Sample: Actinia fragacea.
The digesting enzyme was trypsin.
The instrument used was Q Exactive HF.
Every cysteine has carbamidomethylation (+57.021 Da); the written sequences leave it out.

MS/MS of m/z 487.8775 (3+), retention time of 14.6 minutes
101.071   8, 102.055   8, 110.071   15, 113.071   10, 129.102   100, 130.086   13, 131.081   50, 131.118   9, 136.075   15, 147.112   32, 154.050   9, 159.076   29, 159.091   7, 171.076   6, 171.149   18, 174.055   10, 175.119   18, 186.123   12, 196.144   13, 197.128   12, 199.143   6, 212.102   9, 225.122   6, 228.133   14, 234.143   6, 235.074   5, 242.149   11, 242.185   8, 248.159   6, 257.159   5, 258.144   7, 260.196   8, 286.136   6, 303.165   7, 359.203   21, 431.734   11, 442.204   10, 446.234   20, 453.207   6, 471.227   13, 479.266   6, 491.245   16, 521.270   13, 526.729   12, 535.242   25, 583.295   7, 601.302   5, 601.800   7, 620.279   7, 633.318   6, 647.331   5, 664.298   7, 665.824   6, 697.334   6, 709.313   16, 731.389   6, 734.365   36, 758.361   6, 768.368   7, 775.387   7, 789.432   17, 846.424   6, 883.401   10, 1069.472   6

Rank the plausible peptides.
ASSM(ox)WDANHSPSR
ID confidence: confident

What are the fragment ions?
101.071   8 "?", 102.055   8 "?", 110.071   15 "immonium H", 113.071   10 "?", 129.102   100 "?", 130.086   13 "?", 131.081   50 "a2", 131.118   9 "?", 136.075   15 "?", 147.112   32 "?", 154.050   9 "?", 159.076   29 "b2", 159.091   7 "immonium W", 171.076   6 "?", 171.149   18 "?", 174.055   10 "?", 175.119   18 "y1", 186.123   12 "?", 196.144   13 "?", 197.128   12 "?", 199.143   6 "?", 212.102   9 "?", 225.122   6 "?", 228.133   14 "?", 234.143   6 "?", 235.074   5 "?", 242.149   11 "?", 242.185   8 "?", 248.159   6 "?", 257.159   5 "?", 258.144   7 "?", 260.196   8 "?", 286.136   6 "?", 303.165   7 "?", 359.203   21 "y3", 431.734   11 "?", 442.204   10 "y8++", 446.234   20 "y4", 453.207   6 "?", 471.227   13 "?", 479.266   6 "?", 491.245   16 "?", 521.270   13 "?", 526.729   12 "y9-NH3++", 535.242   25 "y9++", 583.295   7 "y5", 601.302   5 "?", 601.800   7 "?", 620.279   7 "?", 633.318   6 "?", 647.331   5 "?", 664.298   7 "?", 665.824   6 "?", 697.334   6 "y6", 709.313   16 "?", 731.389   6 "?", 734.365   36 "?", 758.361   6 "?", 768.368   7 "y7", 775.387   7 "?", 789.432   17 "?", 846.424   6 "?", 883.401   10 "y8", 1069.472   6 "y9"

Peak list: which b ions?
b2.

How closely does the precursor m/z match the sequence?
Computed m/z 487.8774, giving +0.3 ppm error.

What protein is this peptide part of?
Uncharacterized protein LOC116303695 (LOC116303695, A0A6P8IRZ1, Actinia tenebrosa), residues 222 to 234.